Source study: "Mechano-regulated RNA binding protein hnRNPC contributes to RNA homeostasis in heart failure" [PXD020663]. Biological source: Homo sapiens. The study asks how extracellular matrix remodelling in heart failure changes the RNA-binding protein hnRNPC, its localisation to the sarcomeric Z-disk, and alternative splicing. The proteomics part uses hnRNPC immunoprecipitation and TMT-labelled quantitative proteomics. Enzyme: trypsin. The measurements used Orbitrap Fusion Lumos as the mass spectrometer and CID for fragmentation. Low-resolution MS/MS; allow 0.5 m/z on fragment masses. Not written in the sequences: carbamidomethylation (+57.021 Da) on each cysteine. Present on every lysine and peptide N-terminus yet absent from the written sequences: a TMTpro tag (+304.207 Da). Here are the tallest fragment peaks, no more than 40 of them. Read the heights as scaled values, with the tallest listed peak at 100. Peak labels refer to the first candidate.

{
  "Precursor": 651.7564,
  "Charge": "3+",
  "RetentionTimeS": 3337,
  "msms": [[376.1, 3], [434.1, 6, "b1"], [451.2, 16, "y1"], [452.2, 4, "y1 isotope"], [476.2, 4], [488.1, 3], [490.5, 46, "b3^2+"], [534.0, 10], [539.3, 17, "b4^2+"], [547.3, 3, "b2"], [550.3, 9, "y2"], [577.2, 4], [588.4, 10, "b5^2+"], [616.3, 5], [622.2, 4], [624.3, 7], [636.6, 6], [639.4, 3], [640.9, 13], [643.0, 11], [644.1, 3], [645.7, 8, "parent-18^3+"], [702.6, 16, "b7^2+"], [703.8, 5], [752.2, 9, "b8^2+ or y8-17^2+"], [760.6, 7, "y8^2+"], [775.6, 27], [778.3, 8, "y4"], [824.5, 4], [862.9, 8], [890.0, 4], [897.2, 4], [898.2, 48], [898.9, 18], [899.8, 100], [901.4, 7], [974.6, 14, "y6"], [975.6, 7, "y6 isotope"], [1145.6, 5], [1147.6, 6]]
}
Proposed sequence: ELKPVEVVK
Assignment confidence: near certain
Runners-up: n/a
Molecular formula: C72[13C]21H160N14[15N]6O23; Matched intensity: 37%; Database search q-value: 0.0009; Observed mass: 1952.247 Da; Stretches of unproven order: E6-V7